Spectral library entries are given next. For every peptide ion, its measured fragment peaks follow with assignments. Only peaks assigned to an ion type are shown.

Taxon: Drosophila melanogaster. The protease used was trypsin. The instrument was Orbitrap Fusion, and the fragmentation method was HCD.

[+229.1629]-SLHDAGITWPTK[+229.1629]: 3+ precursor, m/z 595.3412
159.092 16 imm W
171.113 2 GI internal
230.170 12 cleaved tag
260.139 5 TW-CO internal
284.176 13 b3 2+
287.691 10 y3 2+
288.134 2 TW internal
317.202 4 b1
341.689 45 b4 2+
376.275 25 y1
377.208 25 b5 2+
396.713 4 b6-H2O 2+
402.291 3 a2
405.718 78 b6 2+
430.286 15 b2
459.312 2 y2-H2O
462.261 4 b7 2+
477.323 25 y2
503.779 20 b8-H2O 2+
512.784 3 b8 2+
539.351 3 a3
556.365 3 y3-H2O
567.343 8 b3
574.376 100 y3
682.372 17 b4
753.409 8 b5
760.455 12 y4
782.435 1 a6
810.431 25 b6
861.503 7 y5
895.520 6 a7
923.515 7 b7
1006.552 8 b8-H2O
1024.562 3 b8
Conf.: 99%